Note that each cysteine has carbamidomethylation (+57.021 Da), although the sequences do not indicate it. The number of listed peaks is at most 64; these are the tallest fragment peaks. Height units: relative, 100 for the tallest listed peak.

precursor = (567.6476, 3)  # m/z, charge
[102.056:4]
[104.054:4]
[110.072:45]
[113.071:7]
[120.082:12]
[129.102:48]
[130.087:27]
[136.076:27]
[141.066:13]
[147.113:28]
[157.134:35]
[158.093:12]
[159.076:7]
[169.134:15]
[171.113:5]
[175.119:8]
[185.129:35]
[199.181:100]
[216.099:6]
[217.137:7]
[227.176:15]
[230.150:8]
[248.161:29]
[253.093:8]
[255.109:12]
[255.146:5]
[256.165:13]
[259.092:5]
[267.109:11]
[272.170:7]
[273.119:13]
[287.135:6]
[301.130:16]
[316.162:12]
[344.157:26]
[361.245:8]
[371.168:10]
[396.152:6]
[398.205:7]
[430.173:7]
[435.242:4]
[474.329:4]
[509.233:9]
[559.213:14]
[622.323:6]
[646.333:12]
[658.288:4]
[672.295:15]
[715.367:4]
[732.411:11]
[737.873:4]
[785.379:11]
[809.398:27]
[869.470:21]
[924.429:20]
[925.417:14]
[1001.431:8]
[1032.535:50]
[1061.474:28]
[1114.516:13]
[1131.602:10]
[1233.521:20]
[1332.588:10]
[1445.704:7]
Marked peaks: [(147.113, "y1 +K"), (248.161, "y2 +T"), (361.245, "y3 +L"), (474.329, "y4 +L"), (732.411, "y6 +EE"), (869.470, "y7 +H"), (435.242, "y7++"), (1032.535, "y8 +Y"), (1131.602, "y9 +V"), (737.873, "y13++"), (227.176, "b2 +II"), (129.102, "y1-H2O"), (130.087, "y1-NH3"), (230.150, "y2-H2O"), (199.181, "a2"), (255.109, "internal GTN-H2O"), (273.119, "internal GTN"), (287.135, "internal TNA"), (344.157, "internal GTNA"), (396.152, "internal HEE"), (430.173, "internal YHE"), (509.233, "internal HEEL"), (559.213, "internal YHEE"), (102.056, "E immonium"), (110.072, "H immonium"), (136.076, "Y immonium")]
Top hit: IIGTNAVYHEELLTK 0.99
PTMs: none; Formula: C77H125N19O24; Calculated mass: 1699.9145 Da; Mass error: +3.8 ppm; Backbone bonds with an ion: 9 of 14; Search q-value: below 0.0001
Further peaks fit a co-eluting peptide: IAALVGDHDYTICPR/3 at m/z 567.62, with y1 175.119, b2 185.129, b3 256.165, y2 272.170, y5 646.333, y6 809.398, y7 924.429

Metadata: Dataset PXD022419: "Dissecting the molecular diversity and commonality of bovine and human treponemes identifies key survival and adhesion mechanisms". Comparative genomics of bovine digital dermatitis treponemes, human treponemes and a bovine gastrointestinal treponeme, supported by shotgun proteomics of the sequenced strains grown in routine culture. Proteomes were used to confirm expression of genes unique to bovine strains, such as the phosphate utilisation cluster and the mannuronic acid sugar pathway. Experimental condition: material: cell pellet. Enzymatic digestion was performed using trypsin. The peptides were measured on Q Exactive.